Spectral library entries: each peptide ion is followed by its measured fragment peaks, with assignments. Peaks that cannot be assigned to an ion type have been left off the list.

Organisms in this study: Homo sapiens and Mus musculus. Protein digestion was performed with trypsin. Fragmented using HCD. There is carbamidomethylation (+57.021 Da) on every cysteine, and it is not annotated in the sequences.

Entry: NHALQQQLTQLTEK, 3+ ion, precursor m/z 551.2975
110.07/12 (imm. H)
129.10/19 (y1-H2O)
130.09/10 (y1-NH3)
147.11/23 (y1)
197.13/16 (internal-LT-H2O)
215.14/6 (internal-LT)
230.11/14 (internal-TQ)
235.08/6 (b2-NH3)
252.11/38 (b2)
257.12/14 (internal-QQ)
258.15/8 (y2-H2O)
276.16/13 (y2)
282.65/28 (b5^2)
306.12/6 (b3-NH3)
323.15/54 (b3)
338.16/13 (b6-NH3^2)
343.20/10 (internal-QLT)
346.68/26 (b6^2)
377.20/29 (y3)
402.19/6 (b7-NH3^2)
408.23/6 (a4)
410.70/11 (b7^2)
436.23/82 (b4)
444.24/6 (internal-TQLT)
490.29/24 (y4)
535.79/6 (y9-H2O^2)
536.29/7 (a5)
547.26/9 (b5-NH3)
564.29/65 (b5)
601.32/17 (y5-NH3)
618.34/17 (y5)
675.32/11 (b6-NH3)
692.35/30 (b6)
701.38/7 (y6-H2O)
719.39/100 (y6)
803.38/9 (b7-NH3)
814.47/12 (y7-H2O)
820.40/27 (b7)
832.48/69 (y7)
943.51/19 (y8-NH3)
960.54/12 (y8)
P(correct): 0.99